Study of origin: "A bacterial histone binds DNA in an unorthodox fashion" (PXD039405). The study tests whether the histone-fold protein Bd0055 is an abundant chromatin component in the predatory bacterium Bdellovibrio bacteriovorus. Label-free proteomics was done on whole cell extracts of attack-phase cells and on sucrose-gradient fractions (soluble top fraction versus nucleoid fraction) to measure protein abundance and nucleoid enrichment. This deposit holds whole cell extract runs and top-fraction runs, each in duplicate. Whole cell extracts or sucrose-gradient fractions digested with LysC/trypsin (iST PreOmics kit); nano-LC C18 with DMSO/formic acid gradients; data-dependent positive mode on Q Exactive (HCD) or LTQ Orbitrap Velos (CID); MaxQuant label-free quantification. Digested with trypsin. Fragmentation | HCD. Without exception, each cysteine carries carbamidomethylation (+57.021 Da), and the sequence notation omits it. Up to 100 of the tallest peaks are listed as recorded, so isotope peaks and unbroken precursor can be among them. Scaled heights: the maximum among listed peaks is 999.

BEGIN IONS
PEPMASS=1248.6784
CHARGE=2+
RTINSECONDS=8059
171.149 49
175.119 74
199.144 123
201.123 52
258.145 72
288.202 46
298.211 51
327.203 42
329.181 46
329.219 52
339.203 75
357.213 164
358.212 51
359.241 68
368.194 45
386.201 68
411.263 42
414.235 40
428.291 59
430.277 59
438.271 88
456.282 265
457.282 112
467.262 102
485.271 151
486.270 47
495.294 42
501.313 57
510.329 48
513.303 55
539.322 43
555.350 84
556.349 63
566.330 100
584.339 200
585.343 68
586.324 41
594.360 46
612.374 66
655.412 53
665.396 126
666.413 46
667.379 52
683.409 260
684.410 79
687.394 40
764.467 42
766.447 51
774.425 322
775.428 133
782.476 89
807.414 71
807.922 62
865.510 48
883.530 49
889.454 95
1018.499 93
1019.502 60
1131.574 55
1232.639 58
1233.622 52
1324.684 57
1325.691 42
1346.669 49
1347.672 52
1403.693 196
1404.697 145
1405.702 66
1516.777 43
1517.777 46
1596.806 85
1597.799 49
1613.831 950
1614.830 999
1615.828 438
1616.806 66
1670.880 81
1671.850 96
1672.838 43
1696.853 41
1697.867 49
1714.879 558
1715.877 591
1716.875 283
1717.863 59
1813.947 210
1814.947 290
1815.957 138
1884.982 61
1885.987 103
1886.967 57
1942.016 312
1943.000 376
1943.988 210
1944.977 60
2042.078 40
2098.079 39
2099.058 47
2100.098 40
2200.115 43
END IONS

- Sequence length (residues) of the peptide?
  A total of 25 residues.

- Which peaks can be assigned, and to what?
  - 175.119: y1 +R
- 288.202: y2 +I
- 359.241: y3 +A
- 430.277: y4 +A
- 501.313: y5 +A
- 687.394: y6 +W
- 774.425: y7 +S
- 889.454: y8 +D
- 1018.499: y9 +E
- 1131.574: y10 +I
- 1232.639: y11 +T
- 1346.669: y12 +N
- 1403.693: y13 +G
- 1516.777: y14 +L
- 1613.831: y15 +P
- 807.414: y15²⁺
- 1714.879: y16 +T
- 1813.947: y17 +V
- 1884.982: y18 +A
- 1942.016: y19 +G
- 2098.079: y21 +GV
- 199.144: b2 +VV
- 298.211: b3 +V
- 456.282: b5 +TG
- 555.350: b6 +V
- 612.374: b7 +G
- 683.409: b8 +A
- 782.476: b9 +V
- 883.530: b10 +T
- 1596.806: y15-NH3
- 1696.853: y16-H2O
- 438.271: b5-H2O
- 594.360: b7-H2O
- 665.396: b8-H2O
- 764.467: b9-H2O
- 865.510: b10-H2O
- 171.149: a2
- 655.412: a8
- 201.123: VT internal
- 258.145: VTG internal
- 327.203: VGAV internal
- 329.181: NTI internal
- 357.213: VVTG internal
- 386.201: LGNT internal
- 411.263: VTPL internal
- 457.282: b5 iso1
- 556.349: b6 iso1
- 684.410: b8 iso1
- 775.428: y7 iso1
- 807.922: y15²⁺ iso1
- 1019.502: y9 iso1
- 1347.672: y12 iso1
- 1404.697: y13 iso1
- 1405.702: y13 iso2
- 1517.777: y14 iso1
- 1597.799: y15-NH3 iso1
- 1614.830: y15 iso1
- 1615.828: y15 iso2
- 1697.867: y16-H2O iso1
- 1715.877: y16 iso1
- 1716.875: y16 iso2
- 1814.947: y17 iso1
- 1815.957: y17 iso2
- 1885.987: y18 iso1

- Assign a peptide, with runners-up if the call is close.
  1. VVVTGVGAVTPLGNTIEDSWAAAIR (confidence 0.99)

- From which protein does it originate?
  3-oxoacyl-[acyl-carrier-protein] synthase 2 (fabF, Q6MLJ9, Bdellovibrio bacteriovorus), residues 15 to 39.

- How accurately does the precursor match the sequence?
  We calculate m/z 1248.6765, so the error is +1.5 ppm.

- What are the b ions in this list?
  b2, b3, b5, b6, b7, b8, b9 and b10.

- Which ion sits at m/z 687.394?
  m/z 687.394 represents y6, namely the last 6 residues (WAAAIR), charge 1+.